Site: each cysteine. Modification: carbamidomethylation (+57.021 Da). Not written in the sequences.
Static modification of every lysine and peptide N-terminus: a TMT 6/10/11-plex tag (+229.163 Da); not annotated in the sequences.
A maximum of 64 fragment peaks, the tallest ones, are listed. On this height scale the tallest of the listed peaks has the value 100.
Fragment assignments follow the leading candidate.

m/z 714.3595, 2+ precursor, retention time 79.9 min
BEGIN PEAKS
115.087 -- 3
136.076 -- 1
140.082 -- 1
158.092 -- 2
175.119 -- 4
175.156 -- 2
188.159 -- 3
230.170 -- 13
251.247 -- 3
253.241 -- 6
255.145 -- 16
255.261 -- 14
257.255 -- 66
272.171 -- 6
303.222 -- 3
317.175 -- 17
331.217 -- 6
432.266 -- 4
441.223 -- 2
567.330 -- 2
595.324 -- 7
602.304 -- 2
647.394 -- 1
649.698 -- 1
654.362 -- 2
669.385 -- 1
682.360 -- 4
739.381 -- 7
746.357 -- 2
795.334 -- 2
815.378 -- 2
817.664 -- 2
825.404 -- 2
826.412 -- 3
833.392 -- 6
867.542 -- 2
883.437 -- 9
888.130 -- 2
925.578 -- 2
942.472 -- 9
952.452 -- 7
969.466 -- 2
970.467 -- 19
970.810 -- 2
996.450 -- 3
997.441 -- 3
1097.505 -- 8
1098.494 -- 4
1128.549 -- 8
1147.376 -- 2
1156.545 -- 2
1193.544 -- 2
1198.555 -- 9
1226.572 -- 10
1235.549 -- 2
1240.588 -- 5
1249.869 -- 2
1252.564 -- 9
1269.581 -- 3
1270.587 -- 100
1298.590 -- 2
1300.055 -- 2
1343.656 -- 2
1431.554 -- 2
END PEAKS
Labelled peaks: 136.076 [immonium Y], 158.092 [y1-NH3], 175.119 [y1], 230.170 [whole tag], 255.145 [y2-NH3], 272.171 [y2], 303.222 [a1], 331.217 [b1], 432.266 [b2], 441.223 [y3-NH3], 567.330 [a3], 595.324 [b3], 602.304 [y5], 654.362 [a4], 682.360 [b4], 739.381 [b5], 746.357 [y7], 815.378 [y8-H2O], 826.412 [b6], 833.392 [y8], 883.437 [b7], 942.472 [a8], 952.452 [b8-H2O], 970.467 [b8], 996.450 [y9], 1097.505 [y10], 1128.549 [a9], 1156.545 [b9]
Candidates, best first: {"TTYSGSGSWPR": "secure, 99%"}
Modifications: only the fixed ones
Monoisotopic mass: 1426.7044 Da
Mass error: +0.0 ppm
Order not fixed by the main ion series: none

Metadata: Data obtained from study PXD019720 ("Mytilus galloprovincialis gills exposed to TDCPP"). Origin (species): Mytilus galloprovincialis. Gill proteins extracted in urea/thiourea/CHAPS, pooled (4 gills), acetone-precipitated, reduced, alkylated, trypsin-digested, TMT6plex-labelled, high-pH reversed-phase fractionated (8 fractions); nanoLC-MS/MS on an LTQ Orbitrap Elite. Conditions of this sample: run type: fraction series; material: gills; mixed conditions: control, solvent control (acetone) and TDCPP 10 µg/L at 7 and 28 days; extract: high pH reversed-phase peptide fraction; fraction: fraction 5. Digestion was done with trypsin. The instrument used was LTQ Orbitrap Elite.